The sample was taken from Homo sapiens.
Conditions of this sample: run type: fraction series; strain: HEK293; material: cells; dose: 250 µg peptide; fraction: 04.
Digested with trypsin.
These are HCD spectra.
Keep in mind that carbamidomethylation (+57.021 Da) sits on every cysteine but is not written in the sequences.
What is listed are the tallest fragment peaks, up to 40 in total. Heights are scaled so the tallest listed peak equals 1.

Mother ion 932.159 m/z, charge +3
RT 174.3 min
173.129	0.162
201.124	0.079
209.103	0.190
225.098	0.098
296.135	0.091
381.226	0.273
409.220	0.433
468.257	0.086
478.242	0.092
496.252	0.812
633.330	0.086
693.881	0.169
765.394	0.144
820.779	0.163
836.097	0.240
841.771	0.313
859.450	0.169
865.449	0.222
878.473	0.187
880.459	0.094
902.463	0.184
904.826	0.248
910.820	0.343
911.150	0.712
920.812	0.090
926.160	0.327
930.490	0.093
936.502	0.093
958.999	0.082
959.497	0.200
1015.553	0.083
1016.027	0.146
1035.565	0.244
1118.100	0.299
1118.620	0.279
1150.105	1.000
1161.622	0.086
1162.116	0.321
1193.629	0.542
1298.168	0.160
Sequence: TVAHSPTALISGGTDTHLVFRPLM[Oxidation]EK, probable, 90%
Mods: oxidation on M24; Chemical formula: C123H200N34O38S; Theoretical neutral mass: 2793.4483 Da; Bond coverage: 11 of 25; Source protein: U3 small nucleolar RNA-associated protein 4 homolog (UTP4, Q969X6); Location: 292-317; Taxon: Homo sapiens; Stretches of unproven order: T1-V2, P6-A8, S11-D15, T16-L18, F20-R21, P22-K26
What each peak is:
* 1150.11 = y21^2
* 496.25 = b5
* 1193.63 = y22^2
* 409.22 = b4
* 926.16 = p-H2O^3
* 841.77 = y23^3
* 381.23 = a4
* 1035.57 = y8
* 865.45 = y24^3
* 209.10 = int. AH
* 878.47 = b9
* 902.46 = y16^2
* 693.88 = y11^2
* 173.13 = a2
* 765.39 = b8
* 225.10 = int. HS
* 880.46 = b18^2
* 936.50 = y7
* 478.24 = b5-H2O
* 296.14 = int. AHS
* 633.33 = y5
* 468.26 = a5
* 1161.62 = y22-CH4SO^2
* 1015.55 = y18^2
* 959.00 = y17^2
* 201.12 = b2